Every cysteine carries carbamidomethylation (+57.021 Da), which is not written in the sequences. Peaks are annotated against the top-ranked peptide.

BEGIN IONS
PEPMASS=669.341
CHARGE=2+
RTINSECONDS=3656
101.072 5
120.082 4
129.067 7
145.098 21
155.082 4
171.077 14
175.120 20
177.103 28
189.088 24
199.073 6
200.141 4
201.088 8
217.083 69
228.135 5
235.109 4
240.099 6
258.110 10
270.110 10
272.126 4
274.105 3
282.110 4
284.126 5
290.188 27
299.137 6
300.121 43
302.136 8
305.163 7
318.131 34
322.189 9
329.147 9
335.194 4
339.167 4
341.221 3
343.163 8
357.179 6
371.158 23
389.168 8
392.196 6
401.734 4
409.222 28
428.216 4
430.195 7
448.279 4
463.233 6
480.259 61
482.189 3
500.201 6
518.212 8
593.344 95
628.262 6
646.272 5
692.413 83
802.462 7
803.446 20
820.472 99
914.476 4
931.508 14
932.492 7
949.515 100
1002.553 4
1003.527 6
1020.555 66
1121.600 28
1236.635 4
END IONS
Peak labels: y1 at 175.120, y2 at 322.189, y3 at 409.222, y4 at 480.259, y5 at 593.344, y6 at 692.413, y7 at 820.472, y8 at 949.515, y9 at 1020.555, y10 at 1121.600, y11 at 1236.635, b2 at 217.083, b3 at 318.131, b4 at 389.168, b5 at 518.212, b6 at 646.272, y2-NH3 at 305.163, y3-NH3 at 392.196, y4-NH3 at 463.233, y7-H2O at 802.462, y7-NH3 at 803.446, y7-H2O 2+ at 401.734, y8-H2O at 931.508, y8-NH3 at 932.492, y9-NH3 at 1003.527, b2-H2O at 199.073, b3-H2O at 300.121, b4-H2O at 371.158, b5-H2O at 500.201, b6-H2O at 628.262, a2 at 189.088, internal-QV-CO at 200.141, internal-AE at 201.088, internal-QV at 228.135, internal-SF at 235.109, internal-EQ-H2O at 240.099, internal-EQ at 258.110, internal-TAE-H2O at 284.126, internal-TAE at 302.136, internal-AEQ at 329.147, internal-EQV-H2O at 339.167, internal-QVI at 341.221, internal-EQV at 357.179, internal-AEQV at 428.216, internal-TAEQ at 430.195, imm. Q at 101.072, imm. F at 120.082
Peptide matches:
  TDTAEQVIASFR [99%]
Monoisotopic mass: 1336.6623 Da | Share of listed intensity explained: 86% | Backbone bonds with an ion: 11 of 11 | From protein: Alpha-actinin-2 (ACTN2, P35609) | Protein's organism: Homo sapiens | Measured neutral mass: 1336.667 Da | Stretches of unproven order: none

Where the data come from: The sample was prepared from Homo sapiens. Sample conditions: clinical group: histologically normal; time: adult; material: heart; extract: basic reversed-phase peptide fractionation; method: basic reversed-phase fractionation, LTQ Orbitrap Velos; fraction: 15. Spectra were acquired by HCD fragmentation.